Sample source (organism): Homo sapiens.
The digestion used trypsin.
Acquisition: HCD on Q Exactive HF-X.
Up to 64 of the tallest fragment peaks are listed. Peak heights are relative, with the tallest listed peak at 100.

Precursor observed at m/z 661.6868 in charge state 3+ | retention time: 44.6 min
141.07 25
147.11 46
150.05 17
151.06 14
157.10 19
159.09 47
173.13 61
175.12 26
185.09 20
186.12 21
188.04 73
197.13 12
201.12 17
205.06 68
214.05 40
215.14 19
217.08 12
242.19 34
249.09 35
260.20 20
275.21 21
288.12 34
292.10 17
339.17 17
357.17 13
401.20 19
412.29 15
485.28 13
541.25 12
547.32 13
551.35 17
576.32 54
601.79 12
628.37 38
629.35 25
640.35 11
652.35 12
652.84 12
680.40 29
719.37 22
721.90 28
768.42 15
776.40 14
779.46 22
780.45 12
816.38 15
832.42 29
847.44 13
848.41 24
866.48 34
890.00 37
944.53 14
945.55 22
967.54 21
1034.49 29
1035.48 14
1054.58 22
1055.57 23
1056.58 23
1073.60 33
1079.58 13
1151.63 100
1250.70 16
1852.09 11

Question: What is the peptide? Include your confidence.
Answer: GM[Oxidation]SEALKVPSSTVEYLKK
Reliability: 99%

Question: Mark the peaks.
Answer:
1151.63 → y10+
205.06 → b2+
576.32 → y10++
147.11 → y1+
890.00 → y16++
288.12 → int. SEA
832.42 → b8+
680.40 → y5+
141.07 → b2-CH4SO+
1056.58 → y9+ 13C2
1055.57 → y9+ 13C
779.46 → y6+
1054.58 → y9+
275.21 → y2+
967.54 → y8+
401.20 → int. SEAL
551.35 → y4+
292.10 → b3+
1250.70 → y11+
412.29 → int. ALKV

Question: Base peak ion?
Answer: Identity of m/z 1151.63: y10+ - the last 10 residues (PSSTVEYLKK), charge 1+.